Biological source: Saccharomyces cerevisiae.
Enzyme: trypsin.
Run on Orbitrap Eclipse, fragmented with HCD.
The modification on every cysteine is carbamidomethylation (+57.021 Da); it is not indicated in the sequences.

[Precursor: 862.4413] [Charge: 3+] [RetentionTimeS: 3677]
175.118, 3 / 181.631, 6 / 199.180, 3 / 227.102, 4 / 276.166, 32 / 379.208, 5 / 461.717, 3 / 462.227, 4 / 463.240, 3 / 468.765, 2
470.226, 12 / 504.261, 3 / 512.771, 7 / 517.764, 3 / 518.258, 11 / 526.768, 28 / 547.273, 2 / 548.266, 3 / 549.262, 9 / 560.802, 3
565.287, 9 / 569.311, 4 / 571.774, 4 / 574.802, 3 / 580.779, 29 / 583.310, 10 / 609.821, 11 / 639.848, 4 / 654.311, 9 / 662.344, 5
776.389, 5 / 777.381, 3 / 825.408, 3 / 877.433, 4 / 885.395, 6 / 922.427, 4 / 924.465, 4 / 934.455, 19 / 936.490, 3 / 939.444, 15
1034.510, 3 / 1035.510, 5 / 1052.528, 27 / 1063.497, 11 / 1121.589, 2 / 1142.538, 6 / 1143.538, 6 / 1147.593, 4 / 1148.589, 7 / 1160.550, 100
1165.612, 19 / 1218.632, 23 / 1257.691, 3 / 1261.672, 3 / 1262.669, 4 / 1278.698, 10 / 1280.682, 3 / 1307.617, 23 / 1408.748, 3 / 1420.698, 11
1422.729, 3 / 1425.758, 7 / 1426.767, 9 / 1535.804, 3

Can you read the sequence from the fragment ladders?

With a charge of 3+, the precursor at m/z 862.4413 amounts to 2584.302 Da as a neutral molecule.

Reading from the C-terminal end, the y series starts at water plus a proton (19.018):
y1 175.118: +156.100 = R
y2 276.166: +101.048 = T
y ion 462.227: +186.061 = a gap that may be W, or A + D, or E + G (this step gives no order)
y ion 549.262: +87.035 = S
y ion 776.389: +227.127 = a gap that may be A + R, or L/I + N, or Q + V (this step gives no order)
y ion 877.433: +101.044 = T
y ion 934.455: +57.022 = G
y ion 1063.497: +129.042 = E
y ion 1160.550: +97.053 = P
y ion 1307.617: +147.067 = F
y ion 1420.698: +113.081 = L/I
Mass difference, last y ion to MH+: 1164.61 = a stretch that the mass alone does not identify

b ions in order from the N-terminus, measured from a proton (1.007):
b ion 379.208: +378.201 = a stretch that the mass alone does not identify
b ion 565.287: +186.079 = W
b ion 662.344: +97.057 = P
b ion 825.408: +163.064 = Y
b ion 939.444: +114.036 = N
b ion 1052.528: +113.084 = L/I
b ion 1165.612: +113.084 = L/I
b ion 1278.698: +113.086 = L/I
b ion 1425.758: +147.060 = F

Together the steps give [378.201 Da]WPYNLLLFPEGT[227.127 Da]S[186.061 Da]TR, with each open stretch written as its mass. Mass does not tell L from I, so L stands for either.

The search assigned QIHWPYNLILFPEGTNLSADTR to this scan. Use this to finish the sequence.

378.201 Da is QIH, whose residues add up to 378.202.
227.127 Da is NL, whose residues add up to 227.127.
186.061 Da is AD, whose residues add up to 186.064.
Whole peptide: calculated 2584.307 Da, measured 2584.302.

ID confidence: confident
Peak annotations: y1 175.118; internal-PE 227.102; y2 276.166; b3 379.208; b7-NH3++ 461.717; y4 462.227; b7++ 470.226; b8-H2O++ 517.764; b8-NH3++ 518.258; b8++ 526.768; b4-H2O 547.273; b4-NH3 548.266; y5 549.262; b4 565.287; y11-H2O++ 571.774; b9-NH3++ 574.802; y11++ 580.779; b9++ 583.310; b10++ 639.848; y12++ 654.311; b5 662.344; y7 776.389; b6 825.408; y8 877.433; b7-NH3 922.427; y9 934.455; b7 939.444; b8-H2O 1034.510; b8-NH3 1035.510; b8 1052.528; y10 1063.497; y11-H2O 1142.538; y11-H2O 13C 1143.538; b9-H2O 1147.593; b9-NH3 1148.589; y11 1160.550; b9 1165.612; b10-NH3 1261.672; b10-NH3 13C 1262.669; b10 1278.698; y12 1307.617; b11-NH3 1408.748; y13 1420.698; b11 1425.758; b11 13C 1426.767